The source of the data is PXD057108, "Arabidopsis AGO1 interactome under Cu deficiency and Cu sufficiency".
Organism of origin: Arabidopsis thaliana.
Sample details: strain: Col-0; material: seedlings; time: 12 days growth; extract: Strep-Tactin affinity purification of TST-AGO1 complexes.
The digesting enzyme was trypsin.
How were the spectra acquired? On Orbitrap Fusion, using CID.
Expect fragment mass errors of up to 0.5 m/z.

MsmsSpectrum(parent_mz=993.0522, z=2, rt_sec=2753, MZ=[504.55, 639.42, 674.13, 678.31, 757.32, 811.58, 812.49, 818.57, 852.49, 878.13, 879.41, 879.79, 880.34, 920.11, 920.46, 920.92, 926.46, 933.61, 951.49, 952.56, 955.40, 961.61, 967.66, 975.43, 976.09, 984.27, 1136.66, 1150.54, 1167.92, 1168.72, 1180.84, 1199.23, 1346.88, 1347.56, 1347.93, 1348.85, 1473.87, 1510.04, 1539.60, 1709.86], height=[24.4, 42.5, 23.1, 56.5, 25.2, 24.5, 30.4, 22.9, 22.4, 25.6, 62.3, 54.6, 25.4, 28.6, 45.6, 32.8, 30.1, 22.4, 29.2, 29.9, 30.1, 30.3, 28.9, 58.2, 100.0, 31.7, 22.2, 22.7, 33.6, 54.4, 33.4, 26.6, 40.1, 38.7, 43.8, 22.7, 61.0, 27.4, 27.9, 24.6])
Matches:
* LRKDPLESIDSGVLVSEK (confidence 0.90)
Modified residues: none; Mass error: +2.9 ppm; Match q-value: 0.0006; Order taken from the database: L1-E7, S8-I9, S11-G12, V13-S16
Peak identities: 984.27 prec-H2O(2+), 920.11 b17(2+), 1709.86 b16, 674.13 y6, 818.57 y8, 1150.54 b10-NH3, 852.49 b7, 933.61 y9